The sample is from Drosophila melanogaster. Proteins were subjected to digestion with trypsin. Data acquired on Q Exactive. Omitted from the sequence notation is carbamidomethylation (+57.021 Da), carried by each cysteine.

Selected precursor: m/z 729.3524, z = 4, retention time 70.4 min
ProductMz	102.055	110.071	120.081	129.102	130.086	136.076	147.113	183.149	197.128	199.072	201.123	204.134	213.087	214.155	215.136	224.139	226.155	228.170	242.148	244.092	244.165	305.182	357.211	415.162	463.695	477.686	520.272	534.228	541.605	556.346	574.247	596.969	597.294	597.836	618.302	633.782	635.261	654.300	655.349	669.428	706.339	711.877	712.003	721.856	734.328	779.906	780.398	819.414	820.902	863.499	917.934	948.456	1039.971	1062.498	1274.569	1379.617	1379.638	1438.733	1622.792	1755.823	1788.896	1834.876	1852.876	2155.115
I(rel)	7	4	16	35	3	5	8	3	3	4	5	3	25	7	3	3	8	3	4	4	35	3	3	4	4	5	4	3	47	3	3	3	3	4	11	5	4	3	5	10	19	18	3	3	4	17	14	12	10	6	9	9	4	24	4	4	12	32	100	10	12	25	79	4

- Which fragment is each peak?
  147.113 [y1]; 244.165 [y2]; 556.346 [y5]; 669.428 [y6]; 863.499 [y8]; 597.836 [y11^2]; 655.349 [y12^2]; 1438.733 [y13]; 820.902 [y14^2]; 1755.823 [y15]; 1852.876 [y16]; 618.302 [y16^3]; 228.170 [b2]; 357.211 [b3]; 706.339 [b6]; 819.414 [b7]; 948.456 [b8]; 1062.498 [b9]; 1274.569 [b11]; 129.102 [y1-H2O]; 130.086 [y1-NH3]; 226.155 [y2-H2O]; 1622.792 [y14-H2O]; 1788.896 [y16-CH4SO]; 1834.876 [y16-H2O]; 917.934 [y16-H2O^2]; 1039.971 [y18-NH3^2]; 213.087 [int. PD]; 214.155 [int. QL-CO]; 242.148 [int. QL]; 244.092 [int. EN]; 415.162 [int. PDW[+15.9949]]; 102.055 [E immonium]; 110.071 [H immonium]; 120.081 [F immonium]

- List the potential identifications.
  VKESFDIENPDW[+15.9949]EDAM[+15.9949]LGHIAQLPK
Confidence in the match: 0.90

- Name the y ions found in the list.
  y1, y2, y5, y6, y8, y11, y12, y13, y14, y15 and y16.